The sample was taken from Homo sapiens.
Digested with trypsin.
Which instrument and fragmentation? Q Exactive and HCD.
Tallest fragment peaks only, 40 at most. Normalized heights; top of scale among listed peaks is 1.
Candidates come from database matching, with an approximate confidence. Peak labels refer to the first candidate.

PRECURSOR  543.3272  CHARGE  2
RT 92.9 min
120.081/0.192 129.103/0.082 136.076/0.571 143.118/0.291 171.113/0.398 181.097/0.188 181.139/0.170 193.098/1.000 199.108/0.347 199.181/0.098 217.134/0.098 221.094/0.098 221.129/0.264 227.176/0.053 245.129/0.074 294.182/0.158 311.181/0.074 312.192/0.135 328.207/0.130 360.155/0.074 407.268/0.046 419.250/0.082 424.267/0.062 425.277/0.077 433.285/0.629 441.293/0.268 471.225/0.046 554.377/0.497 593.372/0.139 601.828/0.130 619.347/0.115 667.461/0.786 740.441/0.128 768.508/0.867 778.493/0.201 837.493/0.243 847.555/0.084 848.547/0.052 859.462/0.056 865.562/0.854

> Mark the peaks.
y1 181.139, y2 328.207, y3 441.293, y4 554.377, y5 667.461, y6 768.508, y7 865.562, y7++ 433.285, b2 221.094, y2-NH3 311.181, y3-NH3 424.267, y7-H2O 847.555, b7-H2O 740.441, a2 193.098, int PT-CO 171.113, int PT-H2O 181.097, int PT 199.108, int LL-CO 199.181, int LL 227.176, int PTL-H2O 294.182, int PTL 312.192, int PTLL 425.277, Imm-F 120.081, Imm-Y 136.076

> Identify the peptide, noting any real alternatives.
  GYPTLLLFR(+6.02) (prob. 0.99)

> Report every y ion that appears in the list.
y1, y2, y3, y4, y5, y6 and y7.

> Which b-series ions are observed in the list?
b2.

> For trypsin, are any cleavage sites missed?
Zero missed sites.

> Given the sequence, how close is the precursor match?
Expected m/z 543.3261; deviation +2.0 ppm.